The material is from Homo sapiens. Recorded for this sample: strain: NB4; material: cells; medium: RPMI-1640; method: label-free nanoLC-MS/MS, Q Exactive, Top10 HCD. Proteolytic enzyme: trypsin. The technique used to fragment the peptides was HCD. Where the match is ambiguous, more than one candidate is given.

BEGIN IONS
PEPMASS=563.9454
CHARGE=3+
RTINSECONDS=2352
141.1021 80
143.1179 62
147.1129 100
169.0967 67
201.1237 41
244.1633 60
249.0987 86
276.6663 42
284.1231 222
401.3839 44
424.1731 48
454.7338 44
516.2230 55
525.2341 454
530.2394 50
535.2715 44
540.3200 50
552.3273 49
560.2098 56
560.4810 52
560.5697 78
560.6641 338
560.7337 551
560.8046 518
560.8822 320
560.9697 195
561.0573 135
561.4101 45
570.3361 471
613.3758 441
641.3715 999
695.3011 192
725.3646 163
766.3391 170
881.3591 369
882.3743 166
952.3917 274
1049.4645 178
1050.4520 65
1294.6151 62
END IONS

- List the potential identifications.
  RVGLSGAPADAC[+57.0215]STAQ[+0.9840]K
Probability correct: 99%
Could also be: n/a

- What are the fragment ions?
  641.3715 = b7 | 570.3361 = b6 | 525.2341 = y10(2+) | 613.3758 = a7 | 881.3591 = y8 | 952.3917 = y9 | 284.1231 = PAD internal | 695.3011 = y6 | 1049.4645 = y10 | 766.3391 = y7 | 147.1129 = y1 | 141.1021 = AP-CO internal | 169.0967 = AP internal | 516.2230 = y10-H2O(2+) | 552.3273 = b6-H2O | 535.2715 = y5 | 276.6663 = b6-H2O(2+) | 201.1237 = LS internal